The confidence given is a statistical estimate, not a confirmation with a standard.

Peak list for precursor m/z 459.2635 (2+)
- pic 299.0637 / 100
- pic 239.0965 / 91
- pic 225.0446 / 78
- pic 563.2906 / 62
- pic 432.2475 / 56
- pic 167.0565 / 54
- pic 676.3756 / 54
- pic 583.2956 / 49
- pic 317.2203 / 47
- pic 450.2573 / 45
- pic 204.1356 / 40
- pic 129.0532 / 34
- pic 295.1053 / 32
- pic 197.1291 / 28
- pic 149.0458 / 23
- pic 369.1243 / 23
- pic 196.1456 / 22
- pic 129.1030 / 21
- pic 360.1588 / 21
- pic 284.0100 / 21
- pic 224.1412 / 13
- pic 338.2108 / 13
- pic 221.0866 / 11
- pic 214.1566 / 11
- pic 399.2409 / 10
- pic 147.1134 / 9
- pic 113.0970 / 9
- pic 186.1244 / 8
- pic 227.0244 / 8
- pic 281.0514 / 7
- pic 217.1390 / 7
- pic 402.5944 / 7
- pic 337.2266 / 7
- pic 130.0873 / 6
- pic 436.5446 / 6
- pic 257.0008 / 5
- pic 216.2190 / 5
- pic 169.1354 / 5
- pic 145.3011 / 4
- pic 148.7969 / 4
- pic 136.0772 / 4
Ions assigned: 147.1134 [y1], 204.1356 [y2], 317.2203 [y3], 432.2475 [y4], 563.2906 [y5], 676.3756 [y6], 129.1030 [y1-H2O], 130.0873 [y1-NH3], 186.1244 [y2-H2O], 224.1412 [b2-H2O], 337.2266 [b3-H2O], 338.2108 [b3-NH3], 583.2956 [b5-H2O], 214.1566 [a2], 450.2573 [p-H2O 2+], 360.1588 [internal LMD]
Ranked matches: {"QLLMDLGK": "very strong"}
PTMs: none; Chemical formula: C40H72N10O12S; Calculated mass: 916.5052 Da; Mass error: +7.9 ppm; Explained intensity: 44%; Source protein: PHD finger protein 20 (PHF20, Q9BVI0); Location: 995-1002

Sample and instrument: This one is from Homo sapiens. The protease here was trypsin. MS2 fragmentation method: HCD.